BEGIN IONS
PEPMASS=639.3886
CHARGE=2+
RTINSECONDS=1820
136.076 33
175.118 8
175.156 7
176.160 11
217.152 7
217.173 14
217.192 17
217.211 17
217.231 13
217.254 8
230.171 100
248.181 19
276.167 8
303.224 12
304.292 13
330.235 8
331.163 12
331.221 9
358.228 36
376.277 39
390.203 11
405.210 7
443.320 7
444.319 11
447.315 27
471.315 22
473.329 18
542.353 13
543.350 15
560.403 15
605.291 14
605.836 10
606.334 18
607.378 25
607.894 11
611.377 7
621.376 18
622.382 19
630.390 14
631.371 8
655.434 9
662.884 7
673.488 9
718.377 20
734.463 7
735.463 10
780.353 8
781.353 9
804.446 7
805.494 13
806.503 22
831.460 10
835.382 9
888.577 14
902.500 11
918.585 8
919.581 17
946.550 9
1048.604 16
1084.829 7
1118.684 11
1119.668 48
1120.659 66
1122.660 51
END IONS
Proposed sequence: [TMT6plex]-C[Carbamidomethyl]QSILAK[TMT6plex] (tentative, 55%); alternatively [TMT6plex]-C[Carbamidomethyl]SQLLAK[TMT6plex] (doubtful, 5%)
Another sequence also explains some of the peaks.
Assignments, taking the likeliest candidate: 376.28 is y(1) +K[TMT6plex], 447.32 is y(2) +A, 560.40 is y(3) +L, 673.49 is y(4) +I, 888.58 is y(6) +QS, 390.20 is b(1) +[TMT6plex]-C[Carbamidomethyl], 605.29 is b(3) +QS, 718.38 is b(4) +I, 831.46 is b(5) +L, 902.50 is b(6) +A, 630.39 is parent-H2O²⁺, 230.17 is whole tag

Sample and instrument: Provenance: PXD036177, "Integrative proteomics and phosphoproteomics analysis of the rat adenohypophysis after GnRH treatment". The sample under study is from Rattus norvegicus. Sample conditions: material: adenohypophysis; multiplexed conditions: negative control and GnRH (gonadorelin) treated. Digest: trypsin. Acquisition: HCD on Q Exactive HF.